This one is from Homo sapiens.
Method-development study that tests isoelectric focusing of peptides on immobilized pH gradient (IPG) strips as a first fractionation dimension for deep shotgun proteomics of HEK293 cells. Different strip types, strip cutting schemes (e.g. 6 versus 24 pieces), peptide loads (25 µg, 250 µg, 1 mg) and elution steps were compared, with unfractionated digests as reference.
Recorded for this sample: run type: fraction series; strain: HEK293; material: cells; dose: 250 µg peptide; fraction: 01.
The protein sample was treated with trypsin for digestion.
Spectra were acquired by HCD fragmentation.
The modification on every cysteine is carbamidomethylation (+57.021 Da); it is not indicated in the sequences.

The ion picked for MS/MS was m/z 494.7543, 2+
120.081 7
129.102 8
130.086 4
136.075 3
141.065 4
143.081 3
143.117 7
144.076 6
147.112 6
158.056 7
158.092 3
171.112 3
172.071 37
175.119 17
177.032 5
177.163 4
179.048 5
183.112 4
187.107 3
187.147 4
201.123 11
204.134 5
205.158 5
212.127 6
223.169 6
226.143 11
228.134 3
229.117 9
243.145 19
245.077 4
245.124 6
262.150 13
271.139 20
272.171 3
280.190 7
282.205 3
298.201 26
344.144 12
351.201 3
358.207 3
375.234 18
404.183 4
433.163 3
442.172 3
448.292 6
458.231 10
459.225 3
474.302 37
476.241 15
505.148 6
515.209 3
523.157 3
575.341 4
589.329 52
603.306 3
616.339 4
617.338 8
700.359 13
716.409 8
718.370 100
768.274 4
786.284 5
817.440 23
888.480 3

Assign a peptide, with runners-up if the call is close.
[+43.0058]-GAVEDVISR, near certain, 99%

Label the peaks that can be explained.
143.12 int. AV-CO
144.08 a2
158.09 y1-NH3
171.11 int. AV
172.07 b2
175.12 y1
183.11 int. IS-H2O
201.12 int. IS
229.12 int. VE
243.15 a3
245.08 int. ED
245.12 y2-NH3
262.15 y2
271.14 b3
344.14 int. VED
358.21 y3-NH3
375.23 y3
474.30 y4
515.21 b5
589.33 y5
700.36 y6-H2O
718.37 y6
817.44 y7
888.48 y8